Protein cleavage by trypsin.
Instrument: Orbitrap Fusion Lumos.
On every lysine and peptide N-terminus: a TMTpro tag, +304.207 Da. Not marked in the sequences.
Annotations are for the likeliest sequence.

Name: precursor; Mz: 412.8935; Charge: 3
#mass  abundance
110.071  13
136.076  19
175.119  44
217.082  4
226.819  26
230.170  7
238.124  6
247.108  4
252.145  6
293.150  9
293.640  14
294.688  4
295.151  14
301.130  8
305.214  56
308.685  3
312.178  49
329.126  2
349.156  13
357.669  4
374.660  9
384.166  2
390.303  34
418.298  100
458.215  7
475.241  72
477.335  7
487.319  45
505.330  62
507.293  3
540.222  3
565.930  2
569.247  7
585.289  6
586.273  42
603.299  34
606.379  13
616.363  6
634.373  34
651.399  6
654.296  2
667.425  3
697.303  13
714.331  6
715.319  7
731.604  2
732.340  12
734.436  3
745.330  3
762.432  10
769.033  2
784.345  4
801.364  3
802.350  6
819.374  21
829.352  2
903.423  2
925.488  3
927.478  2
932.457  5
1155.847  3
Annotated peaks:
  175.119 y1+
  312.178 y2+
  475.241 y3+
  238.124 y3++
  603.299 y4+
  732.340 y5+
  819.374 y6+
  418.298 b1+
  505.330 b2+
  634.373 b3+
  762.432 b4+
  925.488 b5+
  295.151 y2-NH3+
  458.215 y3-NH3+
  585.289 y4-H2O+
  586.273 y4-NH3+
  293.640 y4-NH3++
  714.331 y5-H2O+
  715.319 y5-NH3+
  357.669 y5-H2O++
  801.364 y6-H2O+
  802.350 y6-NH3+
  487.319 b2-H2O+
  616.363 b3-H2O+
  390.303 a1+
  477.335 a2+
  606.379 a3+
  734.436 a4+
  217.082 int. SE
  301.130 int. YH
  110.071 immonium H
  136.076 immonium Y
  305.214 intact tag
Top hit: LSEQYHR [99%]
Precursor error: +0.3 ppm
Bond coverage: 6 of 6
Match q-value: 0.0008
Observed mass: 1235.659 Da
Order not shown by the fragments: none